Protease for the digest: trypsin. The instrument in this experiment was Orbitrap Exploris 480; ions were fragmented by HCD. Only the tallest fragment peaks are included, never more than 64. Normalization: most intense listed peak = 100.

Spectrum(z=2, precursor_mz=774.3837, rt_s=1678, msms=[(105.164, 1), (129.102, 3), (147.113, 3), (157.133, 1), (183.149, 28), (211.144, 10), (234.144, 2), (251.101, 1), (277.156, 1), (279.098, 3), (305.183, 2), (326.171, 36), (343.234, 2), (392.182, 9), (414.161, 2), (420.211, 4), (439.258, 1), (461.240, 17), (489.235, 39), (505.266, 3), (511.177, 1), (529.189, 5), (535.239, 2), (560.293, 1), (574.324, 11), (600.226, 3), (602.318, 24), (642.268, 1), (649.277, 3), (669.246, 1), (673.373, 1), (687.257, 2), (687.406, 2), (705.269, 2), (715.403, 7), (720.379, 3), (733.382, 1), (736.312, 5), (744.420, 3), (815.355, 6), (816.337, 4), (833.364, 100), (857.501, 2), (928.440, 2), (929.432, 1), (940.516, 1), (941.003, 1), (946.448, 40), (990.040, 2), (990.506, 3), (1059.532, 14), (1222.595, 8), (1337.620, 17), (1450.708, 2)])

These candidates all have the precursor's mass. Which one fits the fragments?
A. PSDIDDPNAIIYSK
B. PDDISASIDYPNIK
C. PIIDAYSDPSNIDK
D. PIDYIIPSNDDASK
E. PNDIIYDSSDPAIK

Final answer: D, PIDYIIPSNDDASK. Matched ions (b and y): 3 for A, 2 for B, 5 for C, 18 for D and 2 for E.

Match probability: 0.99
Explained peaks: 147.113 [y_1] | 234.144 [y_2] | 305.183 [y_3] | 420.211 [y_4] | 535.239 [y_5] | 649.277 [y_6] | 736.312 [y_7] | 833.364 [y_8] | 946.448 [y_9] | 1059.532 [y_10] | 1222.595 [y_11] | 1337.620 [y_12] | 1450.708 [y_13] | 211.144 [b_2] | 326.171 [b_3] | 489.235 [b_4] | 602.318 [b_5] | 715.403 [b_6] | 129.102 [y_1-H2O] | 815.355 [y_8-H2O] | 816.337 [y_8-NH3] | 928.440 [y_9-H2O] | 183.149 [a_2] | 461.240 [a_4] | 574.324 [a_5] | 687.406 [a_6] | 251.101 [internal DY-CO] | 277.156 [internal YI] | 279.098 [internal DY] | 392.182 [internal IDY] | 414.161 [internal PSND] | 505.266 [internal IDYI] | 529.189 [internal PSNDD] | 600.226 [internal PSNDDA]